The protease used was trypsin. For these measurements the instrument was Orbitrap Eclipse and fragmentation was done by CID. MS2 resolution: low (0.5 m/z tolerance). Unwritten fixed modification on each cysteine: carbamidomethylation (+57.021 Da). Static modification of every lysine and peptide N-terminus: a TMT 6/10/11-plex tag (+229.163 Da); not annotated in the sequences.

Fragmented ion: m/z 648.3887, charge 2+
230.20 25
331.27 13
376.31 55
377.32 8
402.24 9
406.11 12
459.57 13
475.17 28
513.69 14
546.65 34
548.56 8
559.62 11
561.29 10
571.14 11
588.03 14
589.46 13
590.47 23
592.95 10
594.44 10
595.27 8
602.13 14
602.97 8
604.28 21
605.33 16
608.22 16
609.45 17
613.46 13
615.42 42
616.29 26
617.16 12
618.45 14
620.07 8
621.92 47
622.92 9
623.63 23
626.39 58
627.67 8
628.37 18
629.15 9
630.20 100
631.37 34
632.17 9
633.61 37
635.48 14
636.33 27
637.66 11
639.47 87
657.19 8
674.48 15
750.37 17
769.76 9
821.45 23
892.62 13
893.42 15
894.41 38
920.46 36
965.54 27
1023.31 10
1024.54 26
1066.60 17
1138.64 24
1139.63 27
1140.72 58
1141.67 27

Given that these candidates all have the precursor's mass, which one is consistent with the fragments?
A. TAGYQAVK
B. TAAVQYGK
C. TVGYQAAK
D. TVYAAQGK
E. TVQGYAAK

A, namely TAGYQAVK. Compare the matched b and y ions: 13 for A, 6 for B, 4 for C, 7 for D and 5 for E.

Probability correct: 99%
Fragment ions: {"b1": 331.27, "y1": 376.31, "y1 M+1": 377.32, "b2": 402.24, "y2": 475.17, "b4-H2O": 604.28, "precursor-H2O²⁺": 639.47, "y4": 674.48, "b5": 750.37, "b6": 821.45, "y6": 894.41, "b7": 920.46, "y7": 965.54}